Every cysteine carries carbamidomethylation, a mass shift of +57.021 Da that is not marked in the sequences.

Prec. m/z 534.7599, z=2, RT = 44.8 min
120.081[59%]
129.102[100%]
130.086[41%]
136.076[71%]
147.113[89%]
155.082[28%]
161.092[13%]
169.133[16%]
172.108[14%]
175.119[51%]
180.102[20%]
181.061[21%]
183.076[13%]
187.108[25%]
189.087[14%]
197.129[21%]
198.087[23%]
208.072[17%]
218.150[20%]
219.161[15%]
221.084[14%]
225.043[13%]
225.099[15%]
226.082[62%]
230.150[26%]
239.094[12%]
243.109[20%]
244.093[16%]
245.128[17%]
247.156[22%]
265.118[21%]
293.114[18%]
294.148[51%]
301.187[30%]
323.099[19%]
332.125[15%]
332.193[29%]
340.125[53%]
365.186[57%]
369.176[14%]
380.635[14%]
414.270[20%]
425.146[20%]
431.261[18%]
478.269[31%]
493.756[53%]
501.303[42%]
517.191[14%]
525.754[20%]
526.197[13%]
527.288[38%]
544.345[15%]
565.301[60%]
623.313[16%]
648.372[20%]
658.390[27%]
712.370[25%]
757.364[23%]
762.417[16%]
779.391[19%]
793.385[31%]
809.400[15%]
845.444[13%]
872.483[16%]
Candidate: QNNFSLAM[Oxidation]K
Estimated probability: 0.99
Mods: oxidation on M8
Elemental formula: C45H73N13O15S
Monoisotopic mass: 1067.5070 Da
Mass error: -1.6 ppm
Matched intensity: 49%
Bonds covered: 7 of 8
From protein: DNA-dependent protein kinase catalytic subunit (PRKDC, P78527)
Protein positions: 3249-3257
Neutral mass: 1067.505 Da
Order not shown by the fragments: Q1-N2
Peak annotations:
mz,ion
147.113,y1
294.148,y2
365.186,y3
478.269,y4
565.301,y5
712.370,y6
243.109,b2
129.102,y1-H2O
130.086,y1-NH3
230.150,y2-CH4SO
301.187,y3-CH4SO
414.270,y4-CH4SO
501.303,y5-CH4SO
648.372,y6-CH4SO
762.417,y7-CH4SO
225.099,b2-H2O
226.082,b2-NH3
340.125,b3-NH3
757.364,b7-H2O
525.754,parent-H2O^2+
120.081,immonium F

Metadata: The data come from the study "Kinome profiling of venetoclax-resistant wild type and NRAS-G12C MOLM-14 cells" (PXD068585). The sample analysed here came from Homo sapiens. Cleaved with trypsin. Mass spectrometer: Q Exactive HF. Fragmentation method: HCD.